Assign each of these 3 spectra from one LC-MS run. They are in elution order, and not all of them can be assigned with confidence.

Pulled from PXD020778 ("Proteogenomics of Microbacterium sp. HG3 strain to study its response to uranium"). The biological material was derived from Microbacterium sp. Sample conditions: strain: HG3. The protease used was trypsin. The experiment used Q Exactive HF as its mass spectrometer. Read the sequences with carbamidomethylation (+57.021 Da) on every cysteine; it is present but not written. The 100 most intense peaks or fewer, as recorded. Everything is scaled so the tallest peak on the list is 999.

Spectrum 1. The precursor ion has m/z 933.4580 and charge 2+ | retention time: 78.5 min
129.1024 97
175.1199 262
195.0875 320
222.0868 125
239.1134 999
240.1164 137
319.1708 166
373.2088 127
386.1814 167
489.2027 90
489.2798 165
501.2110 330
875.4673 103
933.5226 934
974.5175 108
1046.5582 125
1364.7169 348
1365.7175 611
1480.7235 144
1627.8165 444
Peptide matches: unknown

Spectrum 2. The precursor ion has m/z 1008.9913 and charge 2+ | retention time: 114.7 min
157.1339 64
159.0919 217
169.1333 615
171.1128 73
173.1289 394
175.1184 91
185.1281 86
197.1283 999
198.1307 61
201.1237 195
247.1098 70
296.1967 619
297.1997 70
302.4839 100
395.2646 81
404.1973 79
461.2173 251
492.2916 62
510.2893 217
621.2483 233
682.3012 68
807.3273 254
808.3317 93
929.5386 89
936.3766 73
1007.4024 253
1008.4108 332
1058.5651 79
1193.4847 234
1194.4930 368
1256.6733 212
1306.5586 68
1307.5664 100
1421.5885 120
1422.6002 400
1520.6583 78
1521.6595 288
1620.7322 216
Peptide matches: {"TVPVVVDLWAEWCGPCK as its M+1 isotope": "secure, 99%"}
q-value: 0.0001
Assignments:
  296.1967 internal-VPV
  1422.6002 y11 M+1
  173.1289 a2
  1194.4930 y9 M+1
  1521.6595 y12 M+1
  807.3273 y6
  461.2173 y4
  1193.4847 y9
  621.2483 y5
  159.0919 imm. W
  510.2893 internal-PVVVD
  201.1237 b2
  1421.5885 y11
  1307.5664 y10 M+1
  808.3317 y6 M+1
  395.2646 internal-VPVV
  404.1973 y3
  1520.6583 y12
  936.3766 y7
  297.1997 internal-VPV M+1
  1306.5586 y10

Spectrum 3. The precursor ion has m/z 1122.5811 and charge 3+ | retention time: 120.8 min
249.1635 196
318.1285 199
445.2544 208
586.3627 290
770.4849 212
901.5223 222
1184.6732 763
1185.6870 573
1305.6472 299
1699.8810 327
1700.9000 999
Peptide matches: {"YILDNGAVTLAAITSCTNTSNPSVMIAAGLVAR as its M+1 isotope": "outside chance, 35%", "YILDN(deam)GAVTLAAITSCTNTSNPSVMIAAGLVAR": "outside chance, 15%"}
The 1 Da shift has two readings: isotope or deamidation.
Assignments for the leading candidate:
  1184.6732 y12
  1185.6870 y12 M+1
  586.3627 y6
  901.5223 y9
  770.4849 y8
  249.1635 a2